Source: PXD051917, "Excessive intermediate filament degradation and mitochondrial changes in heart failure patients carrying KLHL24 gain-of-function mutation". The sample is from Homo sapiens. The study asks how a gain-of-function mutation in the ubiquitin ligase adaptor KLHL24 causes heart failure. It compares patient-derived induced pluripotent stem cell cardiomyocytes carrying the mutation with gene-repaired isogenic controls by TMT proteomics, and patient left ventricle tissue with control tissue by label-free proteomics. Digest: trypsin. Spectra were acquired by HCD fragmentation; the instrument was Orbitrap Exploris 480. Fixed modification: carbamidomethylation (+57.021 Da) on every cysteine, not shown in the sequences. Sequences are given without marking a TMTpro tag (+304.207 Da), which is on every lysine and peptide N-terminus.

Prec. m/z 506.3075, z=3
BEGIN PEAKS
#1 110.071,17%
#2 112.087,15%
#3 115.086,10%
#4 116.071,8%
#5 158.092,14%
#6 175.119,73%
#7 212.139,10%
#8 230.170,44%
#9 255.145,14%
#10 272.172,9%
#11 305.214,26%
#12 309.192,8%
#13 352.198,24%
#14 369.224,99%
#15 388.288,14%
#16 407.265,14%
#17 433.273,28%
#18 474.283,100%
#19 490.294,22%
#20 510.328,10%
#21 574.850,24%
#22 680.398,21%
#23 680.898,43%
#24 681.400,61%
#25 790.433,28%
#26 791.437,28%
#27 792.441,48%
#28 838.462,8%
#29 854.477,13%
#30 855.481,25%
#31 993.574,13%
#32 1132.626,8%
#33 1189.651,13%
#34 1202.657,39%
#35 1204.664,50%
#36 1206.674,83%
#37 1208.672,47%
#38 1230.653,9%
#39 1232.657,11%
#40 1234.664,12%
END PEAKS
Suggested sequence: QGPKEPPR 99%
Modifications: only the fixed ones; Formula: C55[13C]14H115N15[15N]4O18; Precursor mass error: -0.8 ppm; Explained intensity: 31%; Backbone bonds with an ion: 6 of 7; Protein: Pre-B-cell leukemia transcription factor-interacting protein 1 (PBXIP1, Q96AQ6); Location: 536-543
Fragment assignments:
immonium R-NH3: 112.087
y1-NH3: 158.092
y1: 175.119
y2-NH3: 255.145
y2: 272.172
tag ion: 305.214
y3-NH3: 352.198
y3: 369.224
b1: 433.273
b2: 490.294
b4 2+: 510.328
b5 2+: 574.850